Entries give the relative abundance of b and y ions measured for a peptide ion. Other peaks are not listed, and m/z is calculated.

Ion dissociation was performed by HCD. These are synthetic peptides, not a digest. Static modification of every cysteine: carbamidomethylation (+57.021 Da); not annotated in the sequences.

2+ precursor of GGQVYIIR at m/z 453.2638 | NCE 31
-----
[115.05] 161 = b2
[175.12] 256 = y1
[243.11] 401 = b3
[282.68] 16 = y4++
[288.20] 182 = y2
[342.18] 52 = b4
[401.29] 272 = y3
[564.35] 999 = y4
[663.42] 553 = y5
[791.48] 29 = y6
-----

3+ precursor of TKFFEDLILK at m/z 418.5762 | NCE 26
-----
[147.11] 565 = y1
[187.14] 28 = y3++
[230.15] 207 = b2
[243.69] 86 = y4++
[260.20] 999 = y2
[301.20] 22 = y5++
[327.17] 58 = b5++
[373.28] 882 = y3
[377.22] 157 = b3
[384.68] 95 = b6++
[486.36] 393 = y4
[524.29] 217 = b4
[576.84] 161 = y9++
[601.39] 806 = y5
[653.33] 88 = b5
[730.43] 260 = y6
[768.36] 499 = b6
[877.50] 96 = y7
[881.44] 176 = b7
[994.52] 20 = b8
[1024.57] 27 = y8
-----

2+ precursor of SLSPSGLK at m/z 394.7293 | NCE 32
-----
[147.11] 137 = y1
[201.12] 423 = b2
[251.16] 113 = y5++
[260.20] 62 = y2
[288.16] 47 = b3
[294.67] 25 = y6++
[317.22] 157 = y3
[404.25] 180 = y4
[501.30] 403 = y5
[588.34] 999 = y6
[701.42] 27 = y7
-----

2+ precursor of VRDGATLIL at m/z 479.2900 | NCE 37
-----
[132.10] 378 = y1
[245.19] 136 = y2
[256.18] 46 = b2
[300.66] 18 = b6++
[371.20] 68 = b3
[428.23] 19 = b4
[499.26] 82 = b5
[600.31] 775 = b6
[713.39] 999 = b7
[826.48] 101 = b8
-----

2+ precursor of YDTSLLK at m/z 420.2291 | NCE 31
-----
[147.11] 648 = y1
[260.20] 276 = y2
[279.10] 232 = b2
[460.31] 139 = y4
[561.36] 671 = y5
[676.39] 999 = y6
-----

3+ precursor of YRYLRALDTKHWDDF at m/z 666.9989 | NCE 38
-----
[166.09] 185 = y1
[281.11] 75 = y2
[320.17] 96 = b2
[376.71] 129 = b5++
[412.23] 21 = b6++
[468.77] 36 = b7++
[483.24] 42 = b3
[526.29] 999 = b8++
[576.81] 65 = b9++
[582.22] 14 = y4
[596.32] 60 = b4
[640.86] 482 = b10++
[709.39] 79 = b11++
[719.28] 40 = y5
[859.94] 21 = b13++
[1051.57] 40 = b8
[1152.62] 55 = b9
[1280.71] 31 = b10
-----

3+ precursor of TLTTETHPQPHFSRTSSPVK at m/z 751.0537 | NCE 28
-----
[147.11] 186 = y1
[215.14] 331 = b2
[316.19] 99 = b3
[343.23] 64 = y3
[546.28] 20 = b5
[621.83] 184 = y11++
[647.32] 20 = b6
[734.39] 682 = y13++
[784.38] 114 = b7
[802.92] 220 = y14++
[853.44] 381 = y15++
[917.96] 190 = y16++
[954.96] 33 = b17++
[968.49] 350 = y17++
[1009.49] 31 = b9
[1019.01] 999 = y18++
[1053.02] 257 = b19++
[1242.66] 57 = y11
-----

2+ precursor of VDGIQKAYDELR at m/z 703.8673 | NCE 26
-----
[175.12] 66 = y1
[215.10] 31 = b2
[272.12] 184 = b3
[288.20] 225 = y2
[385.21] 100 = b4
[417.25] 209 = y3
[447.74] 17 = y7++
[511.77] 97 = y8++
[513.27] 84 = b5
[532.27] 63 = y4
[568.31] 46 = y9++
[596.82] 999 = y10++
[641.36] 47 = b6
[654.33] 272 = y11++
[695.34] 310 = y5
[712.40] 84 = b7
[766.37] 450 = y6
[875.46] 32 = b8
[894.47] 339 = y7
[990.49] 114 = b9
[1022.53] 336 = y8
[1119.53] 90 = b10
[1135.61] 6 = y9
[1192.63] 28 = y10
[1232.62] 21 = b11
[1307.66] 9 = y11
-----

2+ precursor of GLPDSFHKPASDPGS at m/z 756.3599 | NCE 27
-----
[171.11] 41 = b2
[260.12] 629 = y3
[375.15] 57 = y4
[626.80] 116 = b12++
[630.27] 171 = y7
[671.31] 999 = y13++
[703.84] 24 = b14++
[754.35] 60 = b7
[758.37] 93 = y8
[882.45] 157 = b8
[895.43] 98 = y9
[1042.50] 43 = y10
[1050.54] 32 = b10
[1129.53] 33 = y11
[1252.60] 341 = b12
[1341.61] 99 = y13
-----

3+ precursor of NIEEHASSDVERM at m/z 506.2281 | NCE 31
-----
[150.06] 96 = y1
[228.13] 200 = b2
[267.64] 80 = y4++
[306.16] 131 = y2
[325.15] 27 = y5++
[368.67] 40 = y6++
[435.20] 519 = y3
[516.23] 695 = y9++
[534.27] 487 = y4
[580.75] 252 = y10++
[645.27] 999 = y11++
[649.30] 281 = y5
[684.31] 30 = b12++
[701.82] 219 = y12++
[736.33] 311 = y6
[823.36] 571 = y7
[894.40] 469 = y8
[1031.46] 52 = y9
-----

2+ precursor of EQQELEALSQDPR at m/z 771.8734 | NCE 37
-----
[175.12] 70 = y1
[258.11] 130 = b2
[272.17] 999 = y2
[386.17] 22 = b3
[387.20] 5 = y3
[515.21] 6 = b4
[515.26] 6 = y4
[602.29] 75 = y5
[628.29] 4 = b5
[715.37] 56 = y6
[757.34] 4 = b6
[786.41] 106 = y7
[828.37] 2 = b7
[915.45] 93 = y8
[1028.54] 68 = y9
[1157.58] 35 = y10
[1285.64] 21 = y11
-----